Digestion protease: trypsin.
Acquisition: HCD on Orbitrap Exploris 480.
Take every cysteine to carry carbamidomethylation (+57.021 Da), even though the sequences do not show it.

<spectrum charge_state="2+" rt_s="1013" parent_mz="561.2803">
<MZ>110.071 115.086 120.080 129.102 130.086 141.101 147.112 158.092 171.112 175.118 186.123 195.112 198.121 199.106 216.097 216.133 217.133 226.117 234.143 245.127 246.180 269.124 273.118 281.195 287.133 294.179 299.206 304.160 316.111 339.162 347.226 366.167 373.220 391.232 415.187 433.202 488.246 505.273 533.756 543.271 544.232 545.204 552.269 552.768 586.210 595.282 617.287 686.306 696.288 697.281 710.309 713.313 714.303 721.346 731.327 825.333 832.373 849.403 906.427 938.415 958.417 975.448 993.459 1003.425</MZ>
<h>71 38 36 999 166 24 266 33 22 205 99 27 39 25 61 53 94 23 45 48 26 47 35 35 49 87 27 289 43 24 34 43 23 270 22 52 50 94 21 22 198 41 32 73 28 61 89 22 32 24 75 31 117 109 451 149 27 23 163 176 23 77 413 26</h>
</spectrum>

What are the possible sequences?
KSGQSENPFK
Certainty: confident, 99%

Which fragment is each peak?
immonium F	120.080
y1-18	129.102
y1-17	130.086
y1	147.112
b2-18	198.121
b2-17	199.106
int QS	216.097
b2	216.133
int PF-28	217.133
int PF	245.127
int SGQ	273.118
y2	294.179
b7^2	366.167
y3-18	373.220
y3	391.232
b5	488.246
y4	505.273
parent-18^2	552.269
parent-17^2	552.768
b6	617.287
b7-18	713.313
b7-17	714.303
y6	721.346
b7	731.327
y7-17	832.373
y7	849.403
y8	906.427
b9-17	958.417
b9	975.448
y9	993.459
Apparently also in the isolation window: GKLDDYQER, charge 2, m/z 562.27; its peaks: y1 175.118, b2 186.123, b3 299.206, y2 304.160, y4 595.282, y5 710.309, y6 825.333, y7 938.415